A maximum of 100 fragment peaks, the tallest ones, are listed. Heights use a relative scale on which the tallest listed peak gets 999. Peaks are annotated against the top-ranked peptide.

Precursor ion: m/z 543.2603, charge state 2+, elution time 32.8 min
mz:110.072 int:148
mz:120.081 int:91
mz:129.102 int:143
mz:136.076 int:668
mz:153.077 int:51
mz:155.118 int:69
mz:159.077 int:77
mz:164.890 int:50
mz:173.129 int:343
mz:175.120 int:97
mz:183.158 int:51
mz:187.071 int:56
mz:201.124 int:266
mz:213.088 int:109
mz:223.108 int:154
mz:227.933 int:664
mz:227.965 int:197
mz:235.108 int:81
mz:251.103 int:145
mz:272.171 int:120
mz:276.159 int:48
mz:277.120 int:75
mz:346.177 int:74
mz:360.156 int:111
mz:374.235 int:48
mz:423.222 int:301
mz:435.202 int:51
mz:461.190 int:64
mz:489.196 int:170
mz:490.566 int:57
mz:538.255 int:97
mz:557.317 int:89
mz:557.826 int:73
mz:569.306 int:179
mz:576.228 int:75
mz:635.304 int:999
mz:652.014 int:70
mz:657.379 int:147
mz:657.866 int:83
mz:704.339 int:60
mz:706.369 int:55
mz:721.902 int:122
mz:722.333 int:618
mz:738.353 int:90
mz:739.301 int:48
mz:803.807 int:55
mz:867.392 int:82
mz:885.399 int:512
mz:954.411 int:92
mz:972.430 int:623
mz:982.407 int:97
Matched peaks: 276.159 = y2+ +EK, 423.222 = y3+ +F, 538.255 = y4+ +D, 635.304 = y5+ +P, 722.333 = y6+ +S, 885.399 = y7+ +Y, 972.430 = y8+ +S, 201.124 = b2+ +LS, 129.102 = y1-H2O+, 867.392 = y7-H2O+, 954.411 = y8-H2O+, 346.177 = b3-H2O+, 173.129 = a2+, 213.088 = int. PD, 223.108 = int. SY-CO, 251.103 = int. SY, 277.120 = int. FE, 360.156 = int. PDF, 489.196 = int. PDFE, 120.081 = imm(F), 136.076 = imm(Y)
Best hit: LSYSPDFEK (confidence 99%)
Share of listed intensity explained: 65%; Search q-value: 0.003; Protein match: Glutathione S-transferase (LOC101705794, A0AAX6PK27); Species: Heterocephalus glaber; Observed mass: 1084.506 Da; Residues whose order the peaks leave open: E8-K9

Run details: The study covers Mus musculus and Heterocephalus glaber. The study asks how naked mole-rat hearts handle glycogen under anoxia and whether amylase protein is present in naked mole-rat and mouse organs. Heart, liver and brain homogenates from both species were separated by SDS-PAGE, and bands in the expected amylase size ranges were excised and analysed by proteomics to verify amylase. Conditions of this sample: extract: in-gel tryptic digest. Digestion enzyme: trypsin. Fragmentation was carried out by HCD, with Orbitrap Exploris 480 as the instrument.